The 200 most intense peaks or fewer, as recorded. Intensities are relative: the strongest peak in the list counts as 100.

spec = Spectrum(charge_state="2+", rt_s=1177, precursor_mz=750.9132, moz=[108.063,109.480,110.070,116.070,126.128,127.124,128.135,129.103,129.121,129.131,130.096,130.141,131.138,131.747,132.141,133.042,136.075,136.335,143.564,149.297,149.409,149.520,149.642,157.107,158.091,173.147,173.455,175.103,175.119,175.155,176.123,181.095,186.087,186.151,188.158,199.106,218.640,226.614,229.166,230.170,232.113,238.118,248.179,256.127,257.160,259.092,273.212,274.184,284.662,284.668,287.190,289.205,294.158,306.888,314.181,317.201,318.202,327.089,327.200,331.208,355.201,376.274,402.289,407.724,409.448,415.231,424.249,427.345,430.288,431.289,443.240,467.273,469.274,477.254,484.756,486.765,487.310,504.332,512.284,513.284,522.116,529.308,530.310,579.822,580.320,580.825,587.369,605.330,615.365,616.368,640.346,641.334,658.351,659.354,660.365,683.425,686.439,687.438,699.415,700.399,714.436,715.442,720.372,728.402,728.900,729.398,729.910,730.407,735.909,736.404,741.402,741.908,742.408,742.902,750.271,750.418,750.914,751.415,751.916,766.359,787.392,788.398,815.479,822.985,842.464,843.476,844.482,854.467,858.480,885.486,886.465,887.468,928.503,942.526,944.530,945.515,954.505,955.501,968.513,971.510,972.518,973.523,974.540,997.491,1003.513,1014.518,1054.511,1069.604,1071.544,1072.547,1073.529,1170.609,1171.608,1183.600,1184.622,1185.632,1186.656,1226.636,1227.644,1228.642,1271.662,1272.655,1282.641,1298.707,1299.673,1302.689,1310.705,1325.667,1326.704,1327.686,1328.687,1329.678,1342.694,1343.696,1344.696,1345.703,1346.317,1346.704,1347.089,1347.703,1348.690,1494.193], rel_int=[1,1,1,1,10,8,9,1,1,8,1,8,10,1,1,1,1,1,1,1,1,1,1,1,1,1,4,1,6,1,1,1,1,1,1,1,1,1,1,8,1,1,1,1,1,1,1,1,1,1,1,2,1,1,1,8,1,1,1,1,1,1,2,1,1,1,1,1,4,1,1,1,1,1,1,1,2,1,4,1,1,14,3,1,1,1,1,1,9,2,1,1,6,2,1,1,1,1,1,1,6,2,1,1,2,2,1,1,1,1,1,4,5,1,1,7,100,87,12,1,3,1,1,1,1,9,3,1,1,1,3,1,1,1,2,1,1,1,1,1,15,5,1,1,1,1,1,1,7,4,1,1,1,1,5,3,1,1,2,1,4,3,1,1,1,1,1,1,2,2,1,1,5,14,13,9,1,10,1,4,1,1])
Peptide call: [TMT6plex]-SLGQVEEPTGVR
Probability: 99%
Chemical formula: C61[13C]4H110N17[15N]O22
Theoretical neutral mass: 1499.8147 Da
Error: -1.9 ppm
Share of listed intensity explained: 76%
Bond coverage: 10 of 11
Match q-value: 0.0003
Peak annotations:
750.91,p²⁺
751.42,p²⁺+i
972.52,b7
529.31,y5
751.92,p²⁺+2i
126.13,reporter ion
131.14,reporter ion
843.48,b6
615.37,b4
128.14,reporter ion
230.17,cleaved tag
127.12,reporter ion
317.20,b1
130.14,reporter ion
129.13,reporter ion
1071.54,y10
175.12,y1
658.35,y6
714.44,b5
973.52,b7+i
742.41,p-NH3²⁺
1184.62,y11
741.91,p-H2O²⁺
1072.55,y10+i
512.28,y5-NH3
430.29,b2
844.48,b6+i
886.47,y8
530.31,y5+i
787.39,y7
1185.63,y11+i
487.31,b3
1326.70,b11
944.53,a7
659.35,y6+i
616.37,b4+i
289.21,a1
1227.64,b10
715.44,b5+i
402.29,a2
815.48,a6
158.09,y1-NH3
314.18,y3-NH3
587.37,a4
887.47,y8+i
1170.61,b9
686.44,a5
513.28,y5-NH3+i
1014.52,y9
955.50,b7-NH3
331.21,y3
256.13,int PTG
788.40,y7+i
1228.64,b10+i
997.49,y9-NH3
238.12,int PTG-H2O
954.51,b7-H2O
257.16,y2-NH3
640.35,y6-H2O
274.18,y2
1171.61,b9+i
431.29,b2+i
415.23,y4-NH3
259.09,int EE
1298.71,a11
186.09,int GQ
687.44,a5+i
1054.51,y10-NH3
176.12,y1+i
157.11,y1-H2O
199.11,int PT
318.20,b1+i
132.14,reporter ion+i
181.10,int PT-H2O

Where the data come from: Biological source: Arabidopsis thaliana. Sample details: material: seedling. Protease used: trypsin. Instrument: Q Exactive, HCD.